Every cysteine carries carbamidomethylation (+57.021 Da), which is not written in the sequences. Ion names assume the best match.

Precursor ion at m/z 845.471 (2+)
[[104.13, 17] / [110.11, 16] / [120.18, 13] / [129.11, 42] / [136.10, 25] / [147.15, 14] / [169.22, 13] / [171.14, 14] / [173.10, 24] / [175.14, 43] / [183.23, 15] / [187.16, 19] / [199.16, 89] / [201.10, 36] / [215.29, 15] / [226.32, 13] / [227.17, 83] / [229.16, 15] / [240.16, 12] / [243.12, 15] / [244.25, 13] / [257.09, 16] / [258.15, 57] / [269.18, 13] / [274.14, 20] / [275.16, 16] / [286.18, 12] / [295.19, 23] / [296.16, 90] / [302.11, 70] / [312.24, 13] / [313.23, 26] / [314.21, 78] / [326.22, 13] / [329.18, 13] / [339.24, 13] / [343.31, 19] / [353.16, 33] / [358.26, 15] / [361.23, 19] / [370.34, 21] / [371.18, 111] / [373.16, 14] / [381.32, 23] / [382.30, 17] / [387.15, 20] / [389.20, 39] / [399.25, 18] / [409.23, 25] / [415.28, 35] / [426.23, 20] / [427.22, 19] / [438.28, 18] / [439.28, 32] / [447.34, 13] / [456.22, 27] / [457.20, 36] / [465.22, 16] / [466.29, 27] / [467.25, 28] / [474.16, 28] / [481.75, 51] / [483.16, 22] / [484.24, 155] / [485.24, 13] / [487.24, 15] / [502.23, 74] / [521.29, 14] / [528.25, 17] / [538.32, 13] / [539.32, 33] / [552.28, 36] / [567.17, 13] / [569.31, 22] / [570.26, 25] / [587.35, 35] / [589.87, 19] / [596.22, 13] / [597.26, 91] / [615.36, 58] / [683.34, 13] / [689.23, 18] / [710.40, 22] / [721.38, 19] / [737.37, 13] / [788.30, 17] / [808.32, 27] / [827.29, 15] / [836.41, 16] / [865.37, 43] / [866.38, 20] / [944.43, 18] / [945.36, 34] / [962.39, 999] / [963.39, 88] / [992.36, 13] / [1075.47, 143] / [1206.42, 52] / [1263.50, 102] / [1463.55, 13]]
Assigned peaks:
962.39: y9
484.24: b5
1075.47: y10
1263.50: y12
597.26: b6-H2O
296.16: b3-H2O
199.16: a2
963.39: y9+i
227.17: b2
314.21: b3
615.36: b6
1206.42: y11
481.75: y9^2
865.37: y8
175.14: y1
587.35: a6
945.36: y9-NH3
467.25: b5-NH3
466.29: b5-H2O
456.22: a5
808.32: y7
409.23: b4-H2O
710.40: b7-H2O
866.38: y8+i
485.24: b5+i
Top hit: LLSLGMLPGSSFNVVR [very high]
Share of listed intensity explained: 59%
Cleavages seen: 9 of 15
Precursor neutral mass: 1688.927 Da
Order taken from the database: S10-V15

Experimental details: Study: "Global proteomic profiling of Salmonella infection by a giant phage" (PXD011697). The biological source of the sample is Salmonella phage SPN3US. Recorded for this sample: material: cells; medium: M9CA medium with glucose. Digestion was done with trypsin. These spectra were measured on Orbitrap Fusion Lumos. Fragment masses are of low resolution, good to about 0.5 m/z.